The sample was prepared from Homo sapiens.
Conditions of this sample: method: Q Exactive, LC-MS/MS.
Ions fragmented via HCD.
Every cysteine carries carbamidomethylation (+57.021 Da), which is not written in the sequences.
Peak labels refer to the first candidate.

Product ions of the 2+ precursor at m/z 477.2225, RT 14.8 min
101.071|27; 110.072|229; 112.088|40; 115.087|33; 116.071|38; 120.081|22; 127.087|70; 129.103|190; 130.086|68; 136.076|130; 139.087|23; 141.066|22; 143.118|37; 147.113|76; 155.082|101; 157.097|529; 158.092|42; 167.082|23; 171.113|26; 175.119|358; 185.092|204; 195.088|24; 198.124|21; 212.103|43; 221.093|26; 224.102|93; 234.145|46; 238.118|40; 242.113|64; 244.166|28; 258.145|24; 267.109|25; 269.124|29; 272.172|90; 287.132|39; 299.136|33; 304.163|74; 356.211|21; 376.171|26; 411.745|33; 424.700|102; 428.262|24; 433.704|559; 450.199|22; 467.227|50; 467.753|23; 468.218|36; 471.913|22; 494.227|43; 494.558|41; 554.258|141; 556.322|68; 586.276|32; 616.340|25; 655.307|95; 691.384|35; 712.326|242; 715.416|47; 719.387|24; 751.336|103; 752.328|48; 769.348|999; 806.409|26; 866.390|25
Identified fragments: imm. R-NH3 at 112.088, int. PG-CO at 127.087, imm. Y at 136.076, int. PG at 155.082, a2 at 157.097, y1-NH3 at 158.092, b2-H2O at 167.082, y1 at 175.119, b2 at 185.092, int. PGG at 212.103, b3-H2O at 224.102, b3 at 242.113, b4 at 299.136, y2 at 304.163, y7-H2O++ at 376.171, y8-H2O++ at 424.700, y8++ at 433.704, y3-NH3 at 450.199, y3 at 467.227, p-H2O++ at 468.218, y4 at 554.258, y5 at 655.307, y6 at 712.326, y7-H2O at 751.336, y7-NH3 at 752.328, y7 at 769.348
Proposed sequence: SPGGTSYER
How sure: 99%
PTMs: none | Calculated mass: 952.4250 Da | Error: +5.7 ppm | Explained intensity: 72% | Organism: Homo sapiens | Observed mass: 952.430 Da